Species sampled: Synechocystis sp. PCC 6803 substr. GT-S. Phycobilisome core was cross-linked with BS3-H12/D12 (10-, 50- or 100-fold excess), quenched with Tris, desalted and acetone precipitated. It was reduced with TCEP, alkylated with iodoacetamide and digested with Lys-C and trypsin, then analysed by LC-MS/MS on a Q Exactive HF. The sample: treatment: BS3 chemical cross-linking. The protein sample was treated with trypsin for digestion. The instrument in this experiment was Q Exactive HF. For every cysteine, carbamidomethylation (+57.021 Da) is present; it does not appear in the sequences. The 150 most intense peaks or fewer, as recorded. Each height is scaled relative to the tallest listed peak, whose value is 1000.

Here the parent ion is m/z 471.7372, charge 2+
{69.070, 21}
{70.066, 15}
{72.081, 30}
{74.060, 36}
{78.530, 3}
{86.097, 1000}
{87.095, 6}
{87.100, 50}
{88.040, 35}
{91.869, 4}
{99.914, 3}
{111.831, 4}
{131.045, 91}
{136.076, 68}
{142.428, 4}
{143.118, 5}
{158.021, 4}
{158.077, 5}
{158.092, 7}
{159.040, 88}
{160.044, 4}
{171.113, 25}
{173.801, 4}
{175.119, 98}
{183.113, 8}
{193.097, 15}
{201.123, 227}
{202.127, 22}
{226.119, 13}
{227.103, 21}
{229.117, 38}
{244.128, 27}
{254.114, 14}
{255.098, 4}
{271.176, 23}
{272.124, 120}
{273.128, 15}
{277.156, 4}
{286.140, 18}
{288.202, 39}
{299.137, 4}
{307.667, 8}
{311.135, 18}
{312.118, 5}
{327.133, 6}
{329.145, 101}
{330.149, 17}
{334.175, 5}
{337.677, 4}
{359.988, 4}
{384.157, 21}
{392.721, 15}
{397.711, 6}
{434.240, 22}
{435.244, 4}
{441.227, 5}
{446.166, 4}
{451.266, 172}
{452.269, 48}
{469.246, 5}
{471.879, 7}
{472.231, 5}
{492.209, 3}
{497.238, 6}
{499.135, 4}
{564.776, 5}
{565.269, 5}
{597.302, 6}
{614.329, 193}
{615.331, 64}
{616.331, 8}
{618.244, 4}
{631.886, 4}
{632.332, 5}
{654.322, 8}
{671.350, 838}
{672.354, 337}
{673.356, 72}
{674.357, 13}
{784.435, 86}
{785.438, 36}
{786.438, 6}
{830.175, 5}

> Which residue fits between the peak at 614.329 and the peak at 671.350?
Subtraction gives 57.021, which matches the residue mass of glycine (G) (57.021).

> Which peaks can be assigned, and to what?
175.119 y_1 +R, 288.202 y_2 +L, 451.266 y_3 +Y, 614.329 y_4 +Y, 307.667 y_4++, 671.350 y_5 +G, 784.435 y_6 +I, 392.721 y_6++, 159.040 b_1 +(carb)-D, 272.124 b_2 +I, 329.145 b_3 +G, 492.209 b_4 +Y, 158.092 y_1-NH3, 271.176 y_2-NH3, 434.240 y_3-NH3, 597.302 y_4-NH3, 654.322 y_5-NH3, 254.114 b_2-H2O, 311.135 b_3-H2O, 131.045 a_1, 244.128 a_2, 143.118 internal-IG-CO, 171.113 internal-IG, 277.156 internal-YL, 299.137 internal-YY-CO, 327.133 internal-YY, 334.175 internal-IGY, 384.157 internal-GYY, 497.238 internal-IGYY, 86.097 L/I immonium, 88.040 D immonium, 136.076 Y immonium, 87.100 L/I immonium isotope, 160.044 b_1 isotope, 273.128 b_2 isotope, 330.149 b_3 isotope, 435.244 y_3-NH3 isotope, 452.269 y_3 isotope, 615.331 y_4 isotope, 616.331 y_4 2nd isotope, 672.354 y_5 isotope, 673.356 y_5 2nd isotope, 674.357 y_5 3rd isotope, 785.438 y_6 isotope, 786.438 y_6 2nd isotope

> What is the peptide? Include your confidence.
{"(carb)-DIGYYLR": "85%"}

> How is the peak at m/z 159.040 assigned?
The signal at m/z 159.040 is annotated b_1: the first residue (D), charge 1+.

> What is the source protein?
C-phycocyanin alpha subunit (cpcA, Q54715), residues 87 to 93.